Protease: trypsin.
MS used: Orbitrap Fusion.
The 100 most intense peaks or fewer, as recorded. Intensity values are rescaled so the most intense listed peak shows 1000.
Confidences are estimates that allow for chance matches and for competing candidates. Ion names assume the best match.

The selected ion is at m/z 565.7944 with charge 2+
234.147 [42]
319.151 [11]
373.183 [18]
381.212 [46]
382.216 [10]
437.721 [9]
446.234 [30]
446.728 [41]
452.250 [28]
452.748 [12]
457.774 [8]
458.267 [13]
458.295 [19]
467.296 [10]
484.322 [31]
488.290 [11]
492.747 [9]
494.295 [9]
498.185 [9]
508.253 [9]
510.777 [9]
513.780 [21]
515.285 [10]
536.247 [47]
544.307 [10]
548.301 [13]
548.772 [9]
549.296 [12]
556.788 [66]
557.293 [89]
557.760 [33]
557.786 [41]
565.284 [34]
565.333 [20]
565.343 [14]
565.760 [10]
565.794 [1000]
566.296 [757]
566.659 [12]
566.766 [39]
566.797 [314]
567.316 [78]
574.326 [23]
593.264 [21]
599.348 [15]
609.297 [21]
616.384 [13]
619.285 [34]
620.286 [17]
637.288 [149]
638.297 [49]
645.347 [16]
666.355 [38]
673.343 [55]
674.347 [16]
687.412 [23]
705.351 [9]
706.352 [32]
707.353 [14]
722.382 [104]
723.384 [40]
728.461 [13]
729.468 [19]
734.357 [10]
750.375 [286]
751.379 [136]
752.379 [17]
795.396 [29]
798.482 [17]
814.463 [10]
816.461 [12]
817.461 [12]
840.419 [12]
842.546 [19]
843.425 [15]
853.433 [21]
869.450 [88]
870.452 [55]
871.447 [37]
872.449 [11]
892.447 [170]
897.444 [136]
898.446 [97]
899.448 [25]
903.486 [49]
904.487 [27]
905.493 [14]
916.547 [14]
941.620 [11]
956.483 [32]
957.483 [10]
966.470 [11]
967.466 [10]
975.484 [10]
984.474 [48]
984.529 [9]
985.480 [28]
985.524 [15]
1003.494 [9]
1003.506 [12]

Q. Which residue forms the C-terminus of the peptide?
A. K = lysine.

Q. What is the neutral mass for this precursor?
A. (m/z − 1.00728) × 2 = 1129.574 Da.

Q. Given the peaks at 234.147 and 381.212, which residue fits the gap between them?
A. The distance between the peaks is 147.065, which fits the residue mass of phenylalanine (F), 147.068.

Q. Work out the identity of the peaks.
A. 234.15 is y2+, 381.21 is y3+, 494.30 is y4+, 373.18 is b3+, 536.25 is b4+, 637.29 is b5+, 319.15 is b5++, 750.38 is b6+, 897.44 is b7+, 984.47 is b8+, 492.75 is b8++, 869.45 is y7-H2O+, 956.48 is y8-H2O+, 619.29 is b5-H2O+, 966.47 is b8-H2O+, 508.25 is a4+, 609.30 is a5+, 722.38 is a6+, 556.79 is parent-H2O++, 565.79 is parent++, 382.22 is y3+ isotope, 557.29 is parent-H2O++ isotope, 566.30 is parent++ isotope, 566.80 is parent++ 2nd isotope, 620.29 is b5-H2O+ isotope, 638.30 is b5+ isotope, 723.38 is a6+ isotope, 751.38 is b6+ isotope, 752.38 is b6+ 2nd isotope, 870.45 is y7-H2O+ isotope, 898.45 is b7+ isotope, 899.45 is b7+ 2nd isotope, 957.48 is y8-H2O+ isotope, 967.47 is b8-H2O+ isotope, 985.48 is b8+ isotope

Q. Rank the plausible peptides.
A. RSEYTLFSK - 99%
Likely co-fragmented peptide: RGNTLMPTLK (2+), giving 458.30 is y4+, 673.34 is b6+, 871.45 is b8+, 984.53 is b9+